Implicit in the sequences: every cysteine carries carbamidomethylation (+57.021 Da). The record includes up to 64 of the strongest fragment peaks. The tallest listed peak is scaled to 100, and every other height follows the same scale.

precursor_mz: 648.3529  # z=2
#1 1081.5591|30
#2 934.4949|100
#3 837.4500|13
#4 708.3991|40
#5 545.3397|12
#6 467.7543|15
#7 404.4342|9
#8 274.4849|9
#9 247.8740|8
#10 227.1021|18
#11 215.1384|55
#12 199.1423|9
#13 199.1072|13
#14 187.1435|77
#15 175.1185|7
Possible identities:
- TLFPEYSGLLR [99%]
Formula: C61H94N14O17
Error: -0.7 ppm
Bonds covered: 6 of 10
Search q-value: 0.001
Observed mass: 1294.691 Da
Order not fixed by the main ion series: T1-L2, S7-L10
Labelled peaks: y1 175.12 | y5 545.34 | y6 708.40 | y7 837.45 | y8 934.49 | y8^2 467.75 | y9 1081.56 | b2 215.14 | a2 187.14 | int(PE-28) 199.11 | int(PE) 227.10

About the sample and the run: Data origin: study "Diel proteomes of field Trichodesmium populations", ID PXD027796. Experimental condition: organism: Trichodesmium; material: colonies of mixed morphology; setting: open ocean surface, subtropical Atlantic; extract: SDS protein extract, tryptic digest. Proteolysis was carried out with trypsin. For these measurements the instrument was Q Exactive HF.